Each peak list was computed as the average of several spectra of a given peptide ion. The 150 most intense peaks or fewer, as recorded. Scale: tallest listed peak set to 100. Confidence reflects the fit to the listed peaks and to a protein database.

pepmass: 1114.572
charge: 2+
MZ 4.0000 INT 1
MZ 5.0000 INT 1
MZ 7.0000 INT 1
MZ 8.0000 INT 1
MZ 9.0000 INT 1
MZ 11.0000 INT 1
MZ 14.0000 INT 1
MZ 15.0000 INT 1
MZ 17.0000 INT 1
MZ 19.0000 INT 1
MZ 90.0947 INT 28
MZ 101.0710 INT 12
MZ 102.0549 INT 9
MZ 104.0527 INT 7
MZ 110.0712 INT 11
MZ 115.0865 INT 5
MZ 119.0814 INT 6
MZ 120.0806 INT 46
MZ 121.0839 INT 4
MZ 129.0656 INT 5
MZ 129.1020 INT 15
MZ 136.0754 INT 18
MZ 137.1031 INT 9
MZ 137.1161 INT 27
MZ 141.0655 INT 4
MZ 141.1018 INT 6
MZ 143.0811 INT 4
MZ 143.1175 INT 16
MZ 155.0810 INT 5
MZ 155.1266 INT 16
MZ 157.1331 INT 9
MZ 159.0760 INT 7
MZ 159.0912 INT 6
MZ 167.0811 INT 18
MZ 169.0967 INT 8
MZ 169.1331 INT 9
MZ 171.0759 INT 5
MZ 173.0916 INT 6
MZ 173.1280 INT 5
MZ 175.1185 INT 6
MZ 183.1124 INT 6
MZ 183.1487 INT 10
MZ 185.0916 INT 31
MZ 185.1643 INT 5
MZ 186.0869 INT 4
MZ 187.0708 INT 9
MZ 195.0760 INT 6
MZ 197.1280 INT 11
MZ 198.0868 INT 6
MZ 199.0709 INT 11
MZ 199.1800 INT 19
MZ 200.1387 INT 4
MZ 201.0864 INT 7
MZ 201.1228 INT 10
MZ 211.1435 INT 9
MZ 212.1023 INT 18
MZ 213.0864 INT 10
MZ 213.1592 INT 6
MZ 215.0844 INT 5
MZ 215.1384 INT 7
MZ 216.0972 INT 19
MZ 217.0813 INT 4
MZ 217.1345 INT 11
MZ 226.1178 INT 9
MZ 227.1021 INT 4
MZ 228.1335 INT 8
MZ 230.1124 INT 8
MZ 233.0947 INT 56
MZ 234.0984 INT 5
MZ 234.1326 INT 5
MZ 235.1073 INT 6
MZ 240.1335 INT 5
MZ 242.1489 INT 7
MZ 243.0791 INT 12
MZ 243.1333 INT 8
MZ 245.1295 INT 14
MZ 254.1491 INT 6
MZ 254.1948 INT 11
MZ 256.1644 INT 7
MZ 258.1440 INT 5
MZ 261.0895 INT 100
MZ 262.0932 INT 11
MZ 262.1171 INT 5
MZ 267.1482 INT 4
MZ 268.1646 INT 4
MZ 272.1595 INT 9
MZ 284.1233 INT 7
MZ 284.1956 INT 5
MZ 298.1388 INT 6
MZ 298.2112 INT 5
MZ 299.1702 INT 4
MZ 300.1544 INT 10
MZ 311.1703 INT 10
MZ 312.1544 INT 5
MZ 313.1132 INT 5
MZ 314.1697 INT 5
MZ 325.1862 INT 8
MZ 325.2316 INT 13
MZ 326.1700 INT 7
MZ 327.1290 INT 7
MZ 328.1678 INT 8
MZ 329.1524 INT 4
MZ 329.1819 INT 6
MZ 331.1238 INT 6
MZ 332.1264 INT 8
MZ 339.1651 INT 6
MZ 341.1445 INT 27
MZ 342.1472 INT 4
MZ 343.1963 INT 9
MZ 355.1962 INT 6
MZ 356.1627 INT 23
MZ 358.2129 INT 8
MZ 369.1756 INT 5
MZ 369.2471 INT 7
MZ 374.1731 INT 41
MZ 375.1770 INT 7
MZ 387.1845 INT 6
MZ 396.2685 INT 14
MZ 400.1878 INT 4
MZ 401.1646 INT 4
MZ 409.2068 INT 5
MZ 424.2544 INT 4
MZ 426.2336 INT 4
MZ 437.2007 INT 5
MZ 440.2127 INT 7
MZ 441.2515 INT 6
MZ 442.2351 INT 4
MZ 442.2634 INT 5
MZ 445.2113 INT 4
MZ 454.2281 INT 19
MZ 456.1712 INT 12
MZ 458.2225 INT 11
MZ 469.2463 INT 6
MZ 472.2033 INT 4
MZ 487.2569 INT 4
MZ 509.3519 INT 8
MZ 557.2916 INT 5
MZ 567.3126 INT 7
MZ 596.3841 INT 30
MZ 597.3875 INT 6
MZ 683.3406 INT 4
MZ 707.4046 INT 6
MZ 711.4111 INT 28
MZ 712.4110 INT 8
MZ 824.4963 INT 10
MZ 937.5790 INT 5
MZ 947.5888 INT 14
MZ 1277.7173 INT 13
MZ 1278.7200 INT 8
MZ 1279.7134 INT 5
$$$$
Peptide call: EMLIADGIDPNELLN(deam)SLAAVK(deam) - very weak, 35%; else EMLIADGIDPN(deam)ELLNSLAAVK(deam) - very weak, 25%
Positional isomers that this scan does not fully resolve.
Assigned peaks, taking the likeliest candidate: 102.0549 is a1 | 104.0527 is imm. M | 233.0947 is a2 | 234.0984 is a2 M+1 | 242.1489 is internal-AAV | 243.0791 is b2-H2O | 254.1491 is internal-SLA-H2O | 256.1644 is internal-LAA | 261.0895 is b2 | 262.0932 is b2 M+1 | 272.1595 is internal-SLA | 298.2112 is internal-LIA | 300.1544 is internal-IAD | 326.1700 is internal-IDP | 327.1290 is internal-DPN | 341.1445 is internal-PNE | 342.1472 is internal-PNE M+1 | 343.1963 is internal-SLAA | 356.1627 is b3-H2O | 358.2129 is internal-MLI | 374.1731 is b3 | 375.1770 is b3 M+1 | 387.1845 is internal-N(deam)SLA | 401.1646 is internal-DGID | 440.2127 is internal-IDPN | 454.2281 is internal-PNEL | 456.1712 is internal-DPNE | 469.2463 is b4-H2O | 487.2569 is b4 | 567.3126 is internal-PNELL

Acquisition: Source organism: Escherichia coli. How were the ions fragmented? By HCD.